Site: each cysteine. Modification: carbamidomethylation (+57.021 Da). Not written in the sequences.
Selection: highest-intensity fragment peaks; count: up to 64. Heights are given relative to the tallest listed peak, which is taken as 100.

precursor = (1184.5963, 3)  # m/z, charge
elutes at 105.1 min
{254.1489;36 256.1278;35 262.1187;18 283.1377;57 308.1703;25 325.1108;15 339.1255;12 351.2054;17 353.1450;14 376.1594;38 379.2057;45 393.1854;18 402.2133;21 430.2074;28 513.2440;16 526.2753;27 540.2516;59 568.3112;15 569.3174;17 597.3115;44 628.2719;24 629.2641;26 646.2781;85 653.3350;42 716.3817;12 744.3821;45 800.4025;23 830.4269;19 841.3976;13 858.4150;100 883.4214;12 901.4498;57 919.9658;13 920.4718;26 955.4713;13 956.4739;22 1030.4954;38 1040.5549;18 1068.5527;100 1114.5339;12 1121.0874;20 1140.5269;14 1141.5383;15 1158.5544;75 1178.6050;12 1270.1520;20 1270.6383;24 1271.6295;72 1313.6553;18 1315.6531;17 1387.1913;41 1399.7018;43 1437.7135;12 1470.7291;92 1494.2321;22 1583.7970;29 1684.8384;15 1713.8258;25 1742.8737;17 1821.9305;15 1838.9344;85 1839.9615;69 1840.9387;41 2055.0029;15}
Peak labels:
y2 +W[Dioxidation]R	393.1854
y3 +F	540.2516
y4 +I	653.3350
y5 +F	800.4025
y6 +T	901.4498
y7 +E	1030.4954
y8 +Q	1158.5544
y9 +L	1271.6295
y10 +Q	1399.7018
y11 +A	1470.7291
y12 +I	1583.7970
y13 +T	1684.8384
y15 +PG	1838.9344
y15(2+)	919.9658
y17 +TD	2055.0029
b3 +GLH	308.1703
b4 +A	379.2057
b5 +F	526.2753
b6 +A	597.3115
b7 +F	744.3821
b8 +N	858.4150
b9 +P	955.4713
b10 +I	1068.5527
b16	1713.8258
y2-NH3	376.1594
y3-NH3(2+)	262.1187
y8-H2O	1140.5269
y8-NH3	1141.5383
y15-NH3	1821.9305
b8-NH3	841.3976
a6	569.3174
a7	716.3817
a8	830.4269
a10	1040.5549
PGT internal	256.1278
PAN internal	283.1377
AFNP internal	430.2074
PANFTD internal	646.2781
y15(2+) M+1	920.4718
Peptide: GLHAFAFNPIPANFTDPGTIAQLQETFIFW[Dioxidation]R (good, 90%)
Chemical formula: C168H239N41O45
Calculated monoisotopic mass: 3550.7674 Da
Error: -0.1 ppm
Matched intensity: 73%
Backbone bonds with an ion: 22 of 30
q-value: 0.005
Source protein: Putative monohem cytochrome c (NITMOv2_3641, A0A0K2GGE8)
Protein's organism: Nitrospira moscoviensis
Order taken from the database: G1-H3, P11-F14, T15-D16, P17-G18, W30-R31

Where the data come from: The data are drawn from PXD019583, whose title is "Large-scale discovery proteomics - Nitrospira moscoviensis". Sample origin: Nitrospira moscoviensis. Experimental condition: run type: fraction series; strain: M-1; genome: NZ_CP011801.1; material: cells; medium: NOB mineral salts medium with nitrite; setting: membrane bioreactor, steady state; extract: soluble protein fraction, high pH reversed-phase fractionated; fraction: high pH fraction 8. Protease for the digest: trypsin. The instrument was Q Exactive.